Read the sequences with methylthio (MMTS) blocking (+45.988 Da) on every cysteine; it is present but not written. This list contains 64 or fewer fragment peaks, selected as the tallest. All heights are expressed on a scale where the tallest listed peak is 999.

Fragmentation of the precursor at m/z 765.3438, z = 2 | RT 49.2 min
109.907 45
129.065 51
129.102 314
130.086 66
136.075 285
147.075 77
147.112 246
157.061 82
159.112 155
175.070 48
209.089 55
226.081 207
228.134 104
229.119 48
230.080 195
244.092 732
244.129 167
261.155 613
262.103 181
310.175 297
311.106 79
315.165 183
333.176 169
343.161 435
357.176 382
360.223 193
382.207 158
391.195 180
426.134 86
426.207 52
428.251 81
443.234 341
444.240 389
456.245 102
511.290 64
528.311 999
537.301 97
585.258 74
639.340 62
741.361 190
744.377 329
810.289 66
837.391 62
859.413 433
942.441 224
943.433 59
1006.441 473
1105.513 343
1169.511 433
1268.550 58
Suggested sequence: SSSVYM[Oxidation]DSEPAVNK [very strong]
Modifications: oxidation on M6; Theoretical neutral mass: 1528.6715 Da; Precursor error: +1.0 ppm; Bond coverage: 9 of 13; Protein match: Axial budding pattern protein 2 (AXL2, P38928); Location: 651-664; Neutral mass: 1528.673 Da; Stretches of unproven order: D7-E9, P10-A11
Peaks accounted for:
109.907 45 ?
129.065 51 ?
129.102 314 y1-H2O
130.086 66 y1-NH3
136.075 285 imm. Y
147.075 77 a2
147.112 246 y1
157.061 82 b2-H2O
159.112 155 ?
175.070 48 b2
209.089 55 ?
226.081 207 ?
228.134 104 ?
229.119 48 ?
230.080 195 ?
244.092 732 b3-H2O
244.129 167 y2-NH3
261.155 613 y2
262.103 181 b3
310.175 297 ?
311.106 79 YM[Oxidation] internal
315.165 183 ?
333.176 169 ?
343.161 435 b4-H2O
357.176 382 ?
360.223 193 y3
382.207 158 PAVN internal
391.195 180 ?
426.134 86 YM[Oxidation]D internal
426.207 52 ?
428.251 81 ?
443.234 341 ?
444.240 389 ?
456.245 102 ?
511.290 64 y5-NH3
528.311 999 y5
537.301 97 ?
585.258 74 y10 2+
639.340 62 y6-H2O
741.361 190 ?
744.377 329 ?
810.289 66 ?
837.391 62 ?
859.413 433 y8
942.441 224 ?
943.433 59 ?
1006.441 473 y9
1105.513 343 y10-CH4SO
1169.511 433 y10
1268.550 58 ?

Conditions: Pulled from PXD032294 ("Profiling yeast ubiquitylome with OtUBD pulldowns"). Sample origin: Saccharomyces cerevisiae. Sample conditions: material: whole cell lysate, affinity pulldown eluate; medium: YPD; time: mid-exponential phase. Digestion of the proteins employed trypsin. Mass spectrometer: Q Exactive.